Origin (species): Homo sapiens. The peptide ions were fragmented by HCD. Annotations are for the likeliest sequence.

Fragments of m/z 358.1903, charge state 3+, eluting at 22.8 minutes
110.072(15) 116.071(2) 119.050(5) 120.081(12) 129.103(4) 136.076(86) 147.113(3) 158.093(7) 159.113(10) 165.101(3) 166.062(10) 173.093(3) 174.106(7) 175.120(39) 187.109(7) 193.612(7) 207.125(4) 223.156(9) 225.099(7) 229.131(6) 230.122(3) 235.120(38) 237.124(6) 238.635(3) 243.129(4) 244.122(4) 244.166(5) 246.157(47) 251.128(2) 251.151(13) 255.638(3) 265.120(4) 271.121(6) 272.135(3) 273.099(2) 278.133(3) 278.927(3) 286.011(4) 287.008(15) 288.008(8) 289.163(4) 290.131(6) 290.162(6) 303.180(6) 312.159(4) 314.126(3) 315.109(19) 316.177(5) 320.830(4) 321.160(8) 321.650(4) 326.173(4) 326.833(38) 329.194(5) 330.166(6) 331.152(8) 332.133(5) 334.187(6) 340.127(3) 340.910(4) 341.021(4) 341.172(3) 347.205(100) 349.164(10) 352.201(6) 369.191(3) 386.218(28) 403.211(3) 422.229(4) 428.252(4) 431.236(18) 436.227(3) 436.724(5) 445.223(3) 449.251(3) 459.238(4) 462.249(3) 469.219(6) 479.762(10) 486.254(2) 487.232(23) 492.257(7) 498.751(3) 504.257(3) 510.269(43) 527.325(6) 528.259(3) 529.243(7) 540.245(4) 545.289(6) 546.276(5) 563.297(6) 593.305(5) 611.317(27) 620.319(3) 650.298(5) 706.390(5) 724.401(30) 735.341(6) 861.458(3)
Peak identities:
m/z 175.120: y1 +R
m/z 246.157: y2 +A
m/z 347.205: y3 +T
m/z 174.106: y3(2+)
m/z 510.269: y4 +Y
m/z 255.638: y4(2+)
m/z 611.317: y5 +T
m/z 724.401: y6 +I
m/z 861.458: y7 +H
m/z 431.236: y7(2+)
m/z 479.762: y8(2+) +P
m/z 349.164: b3 +NPH
m/z 462.249: b4 +I
m/z 563.297: b5 +T
m/z 158.093: y1-NH3
m/z 229.131: y2-NH3
m/z 329.194: y3-H2O
m/z 165.101: y3-H2O(2+)
m/z 492.257: y4-H2O
m/z 593.305: y5-H2O
m/z 706.390: y6-H2O
m/z 422.229: y7-H2O(2+)
m/z 331.152: b3-H2O
m/z 332.133: b3-NH3
m/z 445.223: b4-NH3
m/z 545.289: b5-H2O
m/z 173.093: int. TA
m/z 207.125: int. PH-CO
m/z 223.156: int. HI-CO
m/z 235.120: int. PH
m/z 237.124: int. TY-CO
m/z 251.151: int. HI
m/z 265.120: int. TY
m/z 334.187: int. HIT-H2O
m/z 352.201: int. HIT
m/z 449.251: int. PHIT
m/z 110.072: immonium H
m/z 136.076: immonium Y
Interpretation: NPHITYTAR
Probability correct: 99%
Other candidates: none in contention
Mass error: +2.7 ppm
Protein's organism: Homo sapiens
Residues the ladder does not order: none
Likely co-fragmented peptide: ISHDSFPNR (3+, m/z 358.18): y2 289.163, y3 386.218, b5 540.245, y5 620.319, y6 735.341